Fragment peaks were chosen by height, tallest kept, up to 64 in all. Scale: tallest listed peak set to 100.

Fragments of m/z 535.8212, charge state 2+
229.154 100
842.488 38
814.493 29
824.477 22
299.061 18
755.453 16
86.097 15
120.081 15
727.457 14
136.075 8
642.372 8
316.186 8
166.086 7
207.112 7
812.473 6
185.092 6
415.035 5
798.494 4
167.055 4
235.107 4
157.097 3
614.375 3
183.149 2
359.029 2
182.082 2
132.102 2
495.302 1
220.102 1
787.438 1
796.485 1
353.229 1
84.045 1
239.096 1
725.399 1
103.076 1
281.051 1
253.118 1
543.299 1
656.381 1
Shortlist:
1) VPRAAFLSPL	high
Modifications: none; Molecular formula: C51H83N13O12; Taxon: Homo sapiens; Observed mass: 1069.628 Da
Peak annotations:
229.154 100 y2
842.488 38 b8
814.493 29 a8
824.477 22 b8-18
299.061 18 none
755.453 16 b7
86.097 15 immonium L/I
120.081 15 immonium F
727.457 14 a7
136.075 8 none
642.372 8 b6
316.186 8 y3
166.086 7 none
207.112 7 none
812.473 6 none
185.092 6 int. SP
415.035 5 none
798.494 4 none
167.055 4 none
235.107 4 none
157.097 3 int. SP-28
614.375 3 a6
183.149 2 none
359.029 2 none
182.082 2 none
132.102 2 y1
495.302 1 b5
220.102 1 none
787.438 1 none
796.485 1 none
353.229 1 b3
84.045 1 none
239.096 1 none
725.399 1 none
103.076 1 none
281.051 1 none
253.118 1 none
543.299 1 int. PRAAF
656.381 1 none

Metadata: Source organism: Homo sapiens. Protease treatment was omitted before the peptides were measured. Instrument for these spectra: orbitrap.